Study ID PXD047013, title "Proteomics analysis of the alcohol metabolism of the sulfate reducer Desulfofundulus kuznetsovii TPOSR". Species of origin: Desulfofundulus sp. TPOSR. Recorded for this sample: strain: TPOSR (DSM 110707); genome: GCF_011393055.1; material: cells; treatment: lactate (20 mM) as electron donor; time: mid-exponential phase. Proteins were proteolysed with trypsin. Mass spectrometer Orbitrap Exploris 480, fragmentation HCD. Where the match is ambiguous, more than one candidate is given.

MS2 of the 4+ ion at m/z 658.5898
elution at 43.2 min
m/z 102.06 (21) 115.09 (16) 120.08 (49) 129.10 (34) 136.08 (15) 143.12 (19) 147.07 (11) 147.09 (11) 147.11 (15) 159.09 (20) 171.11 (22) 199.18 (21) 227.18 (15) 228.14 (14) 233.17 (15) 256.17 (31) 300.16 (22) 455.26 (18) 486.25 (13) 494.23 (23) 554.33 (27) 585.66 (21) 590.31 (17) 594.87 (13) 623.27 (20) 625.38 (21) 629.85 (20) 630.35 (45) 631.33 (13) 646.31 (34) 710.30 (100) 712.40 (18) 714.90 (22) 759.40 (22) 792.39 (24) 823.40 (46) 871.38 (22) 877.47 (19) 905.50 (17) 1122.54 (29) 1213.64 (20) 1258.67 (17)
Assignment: AAIAQVASISANDPSIGELISEAM[+15.9949]EK
How sure: 90%
PTMs: oxidation on M24
Calculated monoisotopic mass: 2630.3109 Da
Intensity explained: 42%
Bonds covered: 10 of 25
From protein: Chaperonin GroEL (groEL, A0A1M6E6S5)
Protein positions: 142-167
Precursor neutral mass: 2630.330 Da
Stretches of unproven order: A1-I3, A4-Q5, A7-S8, I9-I16, G17-L19, A23-E25
Identified fragments:
710.30 y(6)+
823.40 y(7)+
129.10 y(1)-H2O+
256.17 b(3)+
1122.54 y(10)+
554.33 b(6)+
494.23 y(4)+
300.16 internal IGE
102.06 imm(E)
623.27 y(5)+
455.26 b(5)+
712.40 b(8)+
115.09 a(2)+
147.11 y(1)+